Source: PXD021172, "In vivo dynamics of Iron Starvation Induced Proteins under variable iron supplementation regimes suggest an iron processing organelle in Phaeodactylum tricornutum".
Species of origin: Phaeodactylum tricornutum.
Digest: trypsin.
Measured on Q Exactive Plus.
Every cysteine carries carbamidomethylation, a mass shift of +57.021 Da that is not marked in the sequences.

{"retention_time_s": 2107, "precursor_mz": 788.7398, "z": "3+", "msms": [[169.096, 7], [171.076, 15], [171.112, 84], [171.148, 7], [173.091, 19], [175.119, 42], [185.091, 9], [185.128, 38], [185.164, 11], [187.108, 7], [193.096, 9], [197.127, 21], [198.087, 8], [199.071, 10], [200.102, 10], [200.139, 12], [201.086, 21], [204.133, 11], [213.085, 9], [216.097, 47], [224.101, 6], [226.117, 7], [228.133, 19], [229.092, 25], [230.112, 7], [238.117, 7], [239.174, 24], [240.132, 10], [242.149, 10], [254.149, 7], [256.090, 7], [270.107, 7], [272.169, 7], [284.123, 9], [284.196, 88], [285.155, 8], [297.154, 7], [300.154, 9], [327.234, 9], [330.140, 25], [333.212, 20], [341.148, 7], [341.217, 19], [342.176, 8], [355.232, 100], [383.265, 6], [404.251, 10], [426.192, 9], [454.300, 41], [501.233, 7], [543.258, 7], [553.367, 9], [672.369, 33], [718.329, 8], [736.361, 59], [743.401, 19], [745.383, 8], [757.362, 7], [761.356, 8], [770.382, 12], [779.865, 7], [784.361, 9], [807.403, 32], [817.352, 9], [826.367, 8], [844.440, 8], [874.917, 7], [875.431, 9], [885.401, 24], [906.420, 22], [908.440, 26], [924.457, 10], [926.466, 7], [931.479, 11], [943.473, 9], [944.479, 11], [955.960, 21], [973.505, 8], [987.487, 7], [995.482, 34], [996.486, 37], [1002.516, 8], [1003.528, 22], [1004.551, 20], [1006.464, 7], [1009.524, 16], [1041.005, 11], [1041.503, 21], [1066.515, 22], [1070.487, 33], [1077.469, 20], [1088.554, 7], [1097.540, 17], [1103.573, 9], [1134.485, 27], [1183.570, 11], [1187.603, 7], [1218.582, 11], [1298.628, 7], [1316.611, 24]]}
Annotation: 333.212 = y3 +SVK, 404.251 = y4 +A, 736.361 = y7 +GM[Oxidation]Q, 807.403 = y8 +A, 908.440 = y9 +T, 995.482 = y10 +S, 1066.515 = y11 +A, 906.420 = y18++, 955.960 = y19++ +V, 1041.005 = y21++ +AV, 1097.540 = y22++ +I, 171.112 = b2 +AV, 284.196 = b3 +I, 355.232 = b4 +A, 454.300 = b5 +V, 553.367 = b6 +V, 672.369 = y7-CH4SO, 743.401 = y8-CH4SO, 931.479 = y10-CH4SO, 1002.516 = y11-CH4SO, 1218.582 = y13-CH4SO, 761.356 = y15-NH3++, 996.486 = y20-H2O++, 1088.554 = y22-H2O++, 230.112 = internal TAG, 383.265 = internal VIAV, 1041.503 = y21++ 13C
Rank 1: AVIAVVSDAQKDTASTAGM[Oxidation]QASVK (high)
Elemental formula: C98H170N28O37S
Matched intensity: 45%
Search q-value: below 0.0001
From protein: Diphosphomevalonate decarboxylase (PTTT1_LOCUS6093, A0A8J9SP24)
Order not fixed by the main ion series: A1-V2, S7-T13, G18-Q20, S22-K24